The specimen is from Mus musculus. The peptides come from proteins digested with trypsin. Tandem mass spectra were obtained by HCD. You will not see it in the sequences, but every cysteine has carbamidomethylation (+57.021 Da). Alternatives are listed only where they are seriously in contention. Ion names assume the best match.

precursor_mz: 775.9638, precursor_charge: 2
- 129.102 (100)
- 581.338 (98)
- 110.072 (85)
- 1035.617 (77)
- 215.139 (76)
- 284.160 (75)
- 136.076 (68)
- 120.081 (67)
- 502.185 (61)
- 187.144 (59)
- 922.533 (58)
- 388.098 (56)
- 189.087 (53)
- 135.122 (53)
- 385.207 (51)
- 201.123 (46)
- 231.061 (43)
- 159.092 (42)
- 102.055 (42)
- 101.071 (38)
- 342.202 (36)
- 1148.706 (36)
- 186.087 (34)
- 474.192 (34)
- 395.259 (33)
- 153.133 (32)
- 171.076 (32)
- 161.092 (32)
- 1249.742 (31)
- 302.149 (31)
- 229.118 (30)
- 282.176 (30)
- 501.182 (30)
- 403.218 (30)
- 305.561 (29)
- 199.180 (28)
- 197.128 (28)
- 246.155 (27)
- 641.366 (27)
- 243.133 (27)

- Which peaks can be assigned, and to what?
  y1: 153.13
y2: 282.18
y3: 395.26
y4: 581.34
y7: 922.53
y8: 1035.62
y9: 1148.71
y10: 1249.74
b2: 189.09
b4: 403.22
y1-H2O: 135.12
b2-H2O: 171.08
b3-H2O: 284.16
b4-H2O: 385.21
a2: 161.09
internal-LLD: 342.20
imm E: 102.06
imm W: 159.09

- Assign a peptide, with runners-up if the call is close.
  TSLTLLDLIWLEK[+6.0201]
Match confidence: near certain, 99%